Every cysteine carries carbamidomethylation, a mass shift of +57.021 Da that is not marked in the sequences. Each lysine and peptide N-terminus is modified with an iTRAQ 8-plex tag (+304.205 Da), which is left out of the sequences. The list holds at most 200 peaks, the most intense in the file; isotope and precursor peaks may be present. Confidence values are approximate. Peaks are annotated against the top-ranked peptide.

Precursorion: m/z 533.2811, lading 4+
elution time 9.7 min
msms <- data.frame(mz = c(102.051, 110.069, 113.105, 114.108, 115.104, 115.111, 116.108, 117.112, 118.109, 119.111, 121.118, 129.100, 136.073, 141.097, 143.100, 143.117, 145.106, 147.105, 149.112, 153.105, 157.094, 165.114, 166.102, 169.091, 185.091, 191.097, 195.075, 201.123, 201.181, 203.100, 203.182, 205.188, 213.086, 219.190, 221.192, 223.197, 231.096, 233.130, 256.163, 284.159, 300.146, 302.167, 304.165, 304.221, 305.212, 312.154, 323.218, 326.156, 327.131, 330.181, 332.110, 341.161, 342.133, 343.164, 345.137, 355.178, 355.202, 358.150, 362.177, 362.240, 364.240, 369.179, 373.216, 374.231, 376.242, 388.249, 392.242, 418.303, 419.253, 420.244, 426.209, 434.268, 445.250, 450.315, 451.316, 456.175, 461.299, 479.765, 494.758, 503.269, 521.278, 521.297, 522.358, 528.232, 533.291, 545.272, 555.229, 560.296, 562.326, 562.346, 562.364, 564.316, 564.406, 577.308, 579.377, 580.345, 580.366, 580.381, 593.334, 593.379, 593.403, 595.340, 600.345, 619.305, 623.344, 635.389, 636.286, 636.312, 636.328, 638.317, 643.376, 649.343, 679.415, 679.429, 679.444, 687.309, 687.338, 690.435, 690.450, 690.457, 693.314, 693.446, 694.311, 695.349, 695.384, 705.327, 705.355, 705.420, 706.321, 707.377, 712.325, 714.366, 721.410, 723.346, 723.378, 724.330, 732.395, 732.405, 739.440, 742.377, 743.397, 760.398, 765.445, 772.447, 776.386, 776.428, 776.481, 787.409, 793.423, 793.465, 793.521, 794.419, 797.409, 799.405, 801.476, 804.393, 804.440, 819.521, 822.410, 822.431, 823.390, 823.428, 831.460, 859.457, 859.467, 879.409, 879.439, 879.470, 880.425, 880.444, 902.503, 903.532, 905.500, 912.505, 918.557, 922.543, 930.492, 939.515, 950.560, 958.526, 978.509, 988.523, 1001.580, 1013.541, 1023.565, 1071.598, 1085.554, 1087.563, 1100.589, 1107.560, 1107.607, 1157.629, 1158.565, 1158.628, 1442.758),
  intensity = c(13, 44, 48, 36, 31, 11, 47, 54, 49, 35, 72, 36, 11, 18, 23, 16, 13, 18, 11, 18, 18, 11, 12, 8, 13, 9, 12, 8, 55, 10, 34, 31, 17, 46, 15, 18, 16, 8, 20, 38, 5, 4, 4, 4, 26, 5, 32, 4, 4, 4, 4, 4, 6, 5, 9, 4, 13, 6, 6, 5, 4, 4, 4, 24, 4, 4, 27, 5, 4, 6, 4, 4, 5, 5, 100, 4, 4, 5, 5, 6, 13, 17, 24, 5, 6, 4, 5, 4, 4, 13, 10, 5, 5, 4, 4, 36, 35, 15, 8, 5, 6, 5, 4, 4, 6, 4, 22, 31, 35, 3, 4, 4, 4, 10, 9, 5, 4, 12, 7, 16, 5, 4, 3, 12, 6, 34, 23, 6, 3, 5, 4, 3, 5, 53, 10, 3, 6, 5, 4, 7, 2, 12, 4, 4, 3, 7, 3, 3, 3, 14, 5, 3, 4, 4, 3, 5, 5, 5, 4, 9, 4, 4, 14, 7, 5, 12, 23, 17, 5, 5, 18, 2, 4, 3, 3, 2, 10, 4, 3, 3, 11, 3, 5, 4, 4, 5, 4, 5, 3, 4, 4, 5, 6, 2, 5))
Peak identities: 451.32 [y1]; 580.37 [y2]; 679.43 [y3]; 793.47 [y4]; 1023.57 [y6]; 392.24 [b1]; 521.28 [b2]; 636.31 [b3]; 723.35 [b4]; 822.43 [b5]; 879.44 [b6]; 978.51 [b7]; 1107.56 [b8]; 562.35 [y2-H2O]; 905.50 [y5-NH3]; 695.38 [y10-H2O++]; 503.27 [b2-H2O]; 705.33 [b4-H2O]; 804.39 [b5-H2O]; 695.35 [a4]; 794.42 [a5]; 332.11 [EDS internal]; 305.21 [cleaved tag]; 113.11 [reporter ion]; 114.11 [reporter ion]; 115.10 [reporter ion]; 115.11 [reporter ion]; 116.11 [reporter ion]; 117.11 [reporter ion]; 118.11 [reporter ion]; 119.11 [reporter ion]; 121.12 [reporter ion]; 823.43 [b5 13C]; 880.44 [b6 13C]
Rank 1: SEDSVGVETENVEK
Estimated probability: 99%
Molecular formula: C75[13C]14H148N22[15N]2O35; Theoretical neutral mass: 2129.0949 Da; Explained intensity: 36%; Bond coverage: 12 of 13; Neutral mass: 2129.095 Da; Residues whose order the peaks leave open: T9-E10

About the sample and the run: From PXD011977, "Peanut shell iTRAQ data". Species sampled: Arachis hypogaea. Sample details: run type: fraction series; material: shell; extract: high-pH reversed-phase peptide fraction; itraq channels: mixed treatment conditions. The enzyme used for digestion was trypsin. Analysis was carried out on TripleTOF 5600.